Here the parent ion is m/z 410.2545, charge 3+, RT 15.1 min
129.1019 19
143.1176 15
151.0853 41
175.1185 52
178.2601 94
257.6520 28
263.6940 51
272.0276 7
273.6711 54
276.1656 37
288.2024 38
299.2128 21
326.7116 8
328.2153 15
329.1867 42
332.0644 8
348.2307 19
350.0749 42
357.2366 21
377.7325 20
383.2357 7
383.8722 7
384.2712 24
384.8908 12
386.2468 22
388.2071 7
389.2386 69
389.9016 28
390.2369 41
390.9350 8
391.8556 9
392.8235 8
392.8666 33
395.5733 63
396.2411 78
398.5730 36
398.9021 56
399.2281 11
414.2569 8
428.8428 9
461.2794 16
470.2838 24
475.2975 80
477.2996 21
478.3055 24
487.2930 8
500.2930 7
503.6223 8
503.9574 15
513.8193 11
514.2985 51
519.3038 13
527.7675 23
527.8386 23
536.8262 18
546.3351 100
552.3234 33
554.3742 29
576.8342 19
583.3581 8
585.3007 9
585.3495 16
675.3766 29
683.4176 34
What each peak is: 175.1185 y1 | 276.1656 y2 | 475.2975 y4 | 546.3351 y5 | 273.6711 y5++ | 675.3766 y6 | 487.2930 y9++ | 536.8262 y10++ | 384.2712 b3 | 554.3742 b5 | 683.4176 b6 | 377.7325 b7++ | 477.2996 b9++ | 386.2468 y3-H2O | 329.1867 y6-H2O++ | 519.3038 b10-NH3++
Leading candidate: RVKGIEAAKTR
Assignment confidence: 99%
Mods: none
Precursor mass error: +0.4 ppm
Explained intensity: 33%
Backbone bonds with an ion: 8 of 10
Protein's organism: Homo sapiens

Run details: Taxon: Homo sapiens. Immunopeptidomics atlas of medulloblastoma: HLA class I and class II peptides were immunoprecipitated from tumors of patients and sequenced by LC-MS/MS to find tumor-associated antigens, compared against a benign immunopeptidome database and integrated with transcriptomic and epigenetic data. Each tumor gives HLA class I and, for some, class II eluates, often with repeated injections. The sample: material: brain tumor tissue; clinical group: medulloblastoma; extract: HLA class I immunoprecipitation (W6/32). Take into account that no protease digestion was applied to these peptides. Acquisition: CID on Orbitrap Fusion Lumos.